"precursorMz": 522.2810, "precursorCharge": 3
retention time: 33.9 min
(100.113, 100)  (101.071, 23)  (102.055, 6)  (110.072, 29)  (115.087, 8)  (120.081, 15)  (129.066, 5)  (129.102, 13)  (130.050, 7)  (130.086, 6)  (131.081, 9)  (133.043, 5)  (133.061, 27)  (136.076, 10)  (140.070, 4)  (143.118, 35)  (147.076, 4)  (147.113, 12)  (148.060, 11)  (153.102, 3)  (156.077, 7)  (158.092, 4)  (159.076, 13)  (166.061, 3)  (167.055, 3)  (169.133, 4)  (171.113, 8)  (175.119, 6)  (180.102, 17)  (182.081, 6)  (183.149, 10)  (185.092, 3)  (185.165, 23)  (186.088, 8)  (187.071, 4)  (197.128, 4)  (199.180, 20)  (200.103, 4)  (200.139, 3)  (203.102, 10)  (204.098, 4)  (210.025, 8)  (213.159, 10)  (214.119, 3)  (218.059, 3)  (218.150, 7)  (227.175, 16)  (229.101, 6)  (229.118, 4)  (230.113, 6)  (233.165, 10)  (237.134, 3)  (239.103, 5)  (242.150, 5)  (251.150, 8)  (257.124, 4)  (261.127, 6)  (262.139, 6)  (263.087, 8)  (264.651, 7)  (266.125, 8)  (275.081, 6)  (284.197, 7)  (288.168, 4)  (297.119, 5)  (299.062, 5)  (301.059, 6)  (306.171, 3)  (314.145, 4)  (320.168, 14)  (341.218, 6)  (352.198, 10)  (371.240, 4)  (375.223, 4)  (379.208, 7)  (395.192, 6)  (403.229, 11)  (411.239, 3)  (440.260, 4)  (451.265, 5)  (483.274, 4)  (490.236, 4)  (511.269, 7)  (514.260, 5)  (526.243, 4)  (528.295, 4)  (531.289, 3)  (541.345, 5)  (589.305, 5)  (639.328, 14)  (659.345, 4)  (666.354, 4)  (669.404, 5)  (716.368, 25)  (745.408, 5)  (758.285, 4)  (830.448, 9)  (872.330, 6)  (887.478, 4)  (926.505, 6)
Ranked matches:
1. IM(ox)IHQPLGGAQGQAK 99%
Modifications: oxidation on M2
Elemental formula: C67H113N21O20S
Theoretical neutral mass: 1563.8191 Da
Intensity explained: 23%
Backbone bonds with an ion: 9 of 14
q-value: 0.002
From protein: ATP-dependent Clp protease proteolytic subunit 1 (clpP1, P54415)
Location: 118-132
Organism: Synechococcus elongatus
Residues whose order the peaks leave open: I1-M2, I3-H4, P6-L7, G9-A10, G12-Q13
Fragment matches:
147.113	y1
218.150	y2
403.229	y4
531.289	y5
659.345	y7
716.368	y8
926.505	y10
261.127	b2
511.269	b4
639.328	b5
320.168	b5++
129.102	y1-H2O
130.086	y1-NH3
200.139	y2-H2O
514.260	y5-NH3
197.128	b2-CH4SO
483.274	a4
101.071	Imm-Q
110.072	Imm-H

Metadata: In terms of species, the sample is from Synechococcus elongatus PCC 7942 = FACHB-805. The sample: strain: PCC 7942; material: isolated thylakoid membranes; genotype: wild type; medium: BG11; treatment: growth light (40 µmol photons m-2 s-1); time: 14 days. Digested with trypsin. The instrument was Q Exactive.